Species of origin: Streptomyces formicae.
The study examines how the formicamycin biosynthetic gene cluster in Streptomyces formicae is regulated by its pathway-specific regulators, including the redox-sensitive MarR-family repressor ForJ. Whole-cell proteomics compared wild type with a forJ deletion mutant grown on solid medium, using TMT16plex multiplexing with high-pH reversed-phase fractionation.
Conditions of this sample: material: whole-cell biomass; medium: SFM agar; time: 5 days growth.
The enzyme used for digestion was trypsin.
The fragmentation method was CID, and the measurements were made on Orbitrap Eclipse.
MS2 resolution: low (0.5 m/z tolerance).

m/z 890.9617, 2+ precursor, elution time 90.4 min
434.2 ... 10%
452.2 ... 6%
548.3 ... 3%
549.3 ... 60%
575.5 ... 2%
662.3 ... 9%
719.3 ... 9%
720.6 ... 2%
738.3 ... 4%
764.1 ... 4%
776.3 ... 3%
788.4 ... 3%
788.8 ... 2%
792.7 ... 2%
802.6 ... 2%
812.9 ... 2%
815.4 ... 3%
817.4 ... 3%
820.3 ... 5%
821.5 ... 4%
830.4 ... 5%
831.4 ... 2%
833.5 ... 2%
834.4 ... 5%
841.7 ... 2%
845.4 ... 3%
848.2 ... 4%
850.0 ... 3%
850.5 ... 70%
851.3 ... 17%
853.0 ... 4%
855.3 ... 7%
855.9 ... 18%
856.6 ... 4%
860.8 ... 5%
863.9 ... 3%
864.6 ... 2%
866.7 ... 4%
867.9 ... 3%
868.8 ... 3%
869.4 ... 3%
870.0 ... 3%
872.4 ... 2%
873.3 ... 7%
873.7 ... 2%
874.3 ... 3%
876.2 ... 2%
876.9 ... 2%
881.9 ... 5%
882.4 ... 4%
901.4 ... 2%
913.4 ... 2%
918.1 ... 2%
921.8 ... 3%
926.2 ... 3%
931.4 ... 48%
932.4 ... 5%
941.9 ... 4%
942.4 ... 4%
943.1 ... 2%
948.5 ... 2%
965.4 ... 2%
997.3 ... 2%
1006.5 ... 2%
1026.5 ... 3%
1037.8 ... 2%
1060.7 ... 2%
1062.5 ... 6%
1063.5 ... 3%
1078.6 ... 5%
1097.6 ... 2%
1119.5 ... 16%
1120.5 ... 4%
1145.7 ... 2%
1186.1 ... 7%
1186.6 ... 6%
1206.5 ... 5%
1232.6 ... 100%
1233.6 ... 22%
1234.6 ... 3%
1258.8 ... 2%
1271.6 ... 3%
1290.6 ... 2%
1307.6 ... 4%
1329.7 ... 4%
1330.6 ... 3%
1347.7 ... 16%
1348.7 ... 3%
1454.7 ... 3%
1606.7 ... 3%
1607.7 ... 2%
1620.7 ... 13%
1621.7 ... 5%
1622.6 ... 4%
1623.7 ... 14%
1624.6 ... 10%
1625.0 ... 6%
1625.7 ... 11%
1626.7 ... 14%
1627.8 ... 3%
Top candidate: (+304.21)-EDLGPDFQTWLR (almost certain, 99%)
Molecular formula: C75[13C]7H122N18[15N]2O24 | Monoisotopic mass: 1779.9116 Da | Mass error: -1.6 ppm | Intensity explained: 57% | Bonds covered: 9 of 11 | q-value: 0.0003 | Protein match: UTP--glucose-1-phosphate uridylyltransferase (KY5_3383c, A0A291Q9L7) | Neutral mass: 1779.909 Da
Interpreted peaks: b1 (434.2), b2 (549.3), b3 (662.3), b4 (719.3), a5 (788.4), y6-NH3 (833.5), y6 (850.5), y6 isotope (851.3), b6-H2O (913.4), b6 (931.4), b6 isotope (932.4), y7 (965.4), y8 (1062.5), y8 isotope (1063.5), b7 (1078.6), y9 (1119.5), y9 isotope (1120.5), b8 (1206.5), y10 (1232.6), y10 isotope (1233.6), b9-NH3 (1290.6), b9 (1307.6), y11 (1347.7), y11 isotope (1348.7)